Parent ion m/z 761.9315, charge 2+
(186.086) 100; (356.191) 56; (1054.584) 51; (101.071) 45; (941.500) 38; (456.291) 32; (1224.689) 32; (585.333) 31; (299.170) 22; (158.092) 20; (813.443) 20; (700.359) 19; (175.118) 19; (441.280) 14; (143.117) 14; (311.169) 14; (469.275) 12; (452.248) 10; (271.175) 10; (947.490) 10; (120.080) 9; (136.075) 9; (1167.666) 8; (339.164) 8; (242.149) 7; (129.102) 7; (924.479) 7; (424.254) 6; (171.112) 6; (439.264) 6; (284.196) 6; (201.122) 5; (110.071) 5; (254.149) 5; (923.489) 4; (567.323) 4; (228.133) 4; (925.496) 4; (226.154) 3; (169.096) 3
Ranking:
- (+57.02)-AGIGIIQIDEPALR	0.70
Observed mass: 1521.848 Da
Peak assignments: 186.086 b2, 356.191 b4, 1054.584 y9, 101.071 a1, 941.500 y8, 456.291 y4, 1224.689 y11, 585.333 y5, 299.170 b3, 158.092 a2, 813.443 y7, 700.359 y6, 175.118 y1, 441.280 a5, 143.117 int(GI-28), 469.275 b5, 271.175 a3, 1167.666 y10, 242.149 int(IQ), 924.479 y8-17, 171.112 int(GI), 439.264 y4-17, 284.196 int(IGI), 923.489 y8-18, 567.323 y5-18, 228.133 int(GIG), 169.096 int(PA)

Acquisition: The proteins were cleaved with trypsin. Precursors were fragmented using HCD; instrument: Q Exactive HF.